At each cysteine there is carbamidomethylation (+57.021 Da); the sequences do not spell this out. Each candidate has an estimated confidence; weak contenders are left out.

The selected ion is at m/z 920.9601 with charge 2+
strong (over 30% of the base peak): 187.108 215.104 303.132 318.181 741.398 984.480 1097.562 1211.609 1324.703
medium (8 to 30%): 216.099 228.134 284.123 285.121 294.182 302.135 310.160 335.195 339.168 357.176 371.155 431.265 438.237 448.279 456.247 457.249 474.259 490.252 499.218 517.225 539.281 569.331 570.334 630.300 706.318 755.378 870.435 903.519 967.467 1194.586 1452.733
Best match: DVSSQININEGNLYFK
Estimated confidence: 0.99
Molecular formula: C81H125N21O28
Intensity explained: 76%
Bond coverage: 12 of 15
Measured neutral mass: 1839.906 Da
Order not fixed by the main ion series: D1-V2, G11-N12, F15-K16
Interpreted peaks:
a2 187.108
y10 1211.609
y8 984.480
y11 1324.703
b2 215.104
y9 1097.562
y6 741.398
internal SSQ 303.132
y3 457.249
y2 294.182
y7 870.435
internal SQ 216.099
b3 302.135
b5-H2O 499.218
internal SSQ-H2O 285.121
internal INE 357.176
b4-H2O 371.155
b6 630.300
b5 517.225
y10-NH3 1194.586
y4 570.334
y12 1452.733
b3-H2O 284.123
internal IN 228.134
internal INE-H2O 339.168
y8-NH3 967.467

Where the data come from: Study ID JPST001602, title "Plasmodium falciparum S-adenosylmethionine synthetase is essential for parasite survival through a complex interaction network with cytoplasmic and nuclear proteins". Sample details: organism: Plasmodium falciparum; strain: NF54; extract: streptavidin pull-down of biotinylated proteins; method: nanoLC-MS/MS Orbitrap Exploris 480 DDA positive mode. Proteins were proteolysed with trypsin. Ion dissociation was performed by HCD.